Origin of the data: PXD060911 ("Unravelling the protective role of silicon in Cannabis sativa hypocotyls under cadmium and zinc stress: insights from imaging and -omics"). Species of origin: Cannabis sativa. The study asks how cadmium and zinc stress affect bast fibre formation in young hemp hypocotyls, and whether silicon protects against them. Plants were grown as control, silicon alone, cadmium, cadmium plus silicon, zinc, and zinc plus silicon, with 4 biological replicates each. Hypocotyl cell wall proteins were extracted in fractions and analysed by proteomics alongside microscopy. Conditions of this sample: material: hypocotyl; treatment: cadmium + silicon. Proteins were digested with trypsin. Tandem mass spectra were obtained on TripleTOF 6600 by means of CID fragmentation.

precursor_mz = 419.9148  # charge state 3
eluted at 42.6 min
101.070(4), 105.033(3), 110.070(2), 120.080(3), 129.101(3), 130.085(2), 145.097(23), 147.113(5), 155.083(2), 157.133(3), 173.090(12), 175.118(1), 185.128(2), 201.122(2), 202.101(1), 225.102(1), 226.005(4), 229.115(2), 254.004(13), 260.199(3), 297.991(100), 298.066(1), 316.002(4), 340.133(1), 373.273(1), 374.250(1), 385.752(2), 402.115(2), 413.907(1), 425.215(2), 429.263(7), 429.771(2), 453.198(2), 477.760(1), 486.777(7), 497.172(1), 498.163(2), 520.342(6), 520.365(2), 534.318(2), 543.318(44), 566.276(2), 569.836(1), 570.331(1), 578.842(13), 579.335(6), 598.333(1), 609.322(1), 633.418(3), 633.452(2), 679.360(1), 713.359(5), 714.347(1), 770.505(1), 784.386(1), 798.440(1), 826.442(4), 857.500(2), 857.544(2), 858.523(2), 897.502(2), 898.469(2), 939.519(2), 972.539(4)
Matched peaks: 147.113 y1 +K; 260.199 y2 +L; 373.273 y3 +L; 520.342 y4 +F; 633.418 y5 +I; 770.505 y6 +H; 385.752 y6^2; 429.263 y7^2 +S; 972.539 y8 +D; 486.777 y8^2; 543.318 y9^2 +L; 578.842 y10^2 +A; 173.090 b2 +TA; 129.101 y1-H2O; 130.085 y1-NH3; 534.318 y9-H2O^2; 569.836 y10-H2O^2; 570.331 y10-NH3^2; 155.083 b2-H2O; 145.097 a2; 413.907 precursor-H2O^3; 157.133 internal AL-CO; 185.128 internal AL; 201.122 internal LD-CO; 229.115 internal LD; 110.070 immonium H; 120.080 immonium F
Top candidate: TALDSHIFLLK
How sure: 99%
Modifications: none | Elemental formula: C59H96N14O16 | Calculated mass: 1256.7129 Da | Share of listed intensity explained: 46% | Backbone bonds with an ion: 10 of 10 | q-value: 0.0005 | Protein: Carboxypeptidase (A0AB40ECH6) | Protein positions: 155-165